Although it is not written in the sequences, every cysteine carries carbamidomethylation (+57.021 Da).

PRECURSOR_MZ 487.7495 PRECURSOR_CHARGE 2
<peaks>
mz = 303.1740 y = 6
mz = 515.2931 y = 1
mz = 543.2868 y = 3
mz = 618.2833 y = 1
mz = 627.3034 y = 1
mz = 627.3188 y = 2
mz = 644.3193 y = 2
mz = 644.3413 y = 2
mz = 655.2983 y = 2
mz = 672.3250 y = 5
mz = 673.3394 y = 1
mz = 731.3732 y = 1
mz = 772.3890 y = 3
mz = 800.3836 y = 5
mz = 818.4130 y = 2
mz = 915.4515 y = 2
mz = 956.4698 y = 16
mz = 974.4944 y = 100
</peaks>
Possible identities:
1) RSLGEEQR, 99%
Modified residues: none | Calculated mass: 973.4941 Da | Error: -9.9 ppm | Explained intensity: 83% | Taxon: Homo sapiens | Precursor neutral mass: 973.484 Da | Order not fixed by the main ion series: G4-E5
Fragment ions: 303.1740 = y2 | 618.2833 = y5 | 731.3732 = y6 | 818.4130 = y7 | 543.2868 = b5 | 672.3250 = b6 | 800.3836 = b7 | 655.2983 = b6-NH3 | 515.2931 = a5 | 772.3890 = a7 | 974.4944 = p

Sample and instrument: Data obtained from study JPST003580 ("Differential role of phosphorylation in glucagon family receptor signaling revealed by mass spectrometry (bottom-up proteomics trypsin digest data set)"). The sample originates from Homo sapiens. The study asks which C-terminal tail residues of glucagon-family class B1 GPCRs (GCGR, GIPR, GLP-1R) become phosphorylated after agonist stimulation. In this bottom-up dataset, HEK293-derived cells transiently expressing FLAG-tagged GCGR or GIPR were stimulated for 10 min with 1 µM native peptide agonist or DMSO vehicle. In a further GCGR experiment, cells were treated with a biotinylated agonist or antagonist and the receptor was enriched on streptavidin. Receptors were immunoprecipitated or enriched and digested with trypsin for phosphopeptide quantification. Conditions of this sample: strain: FreeStyle 293-F; material: cells; treatment: vehicle (DMSO); time: 10 min. The digest was prepared with trypsin.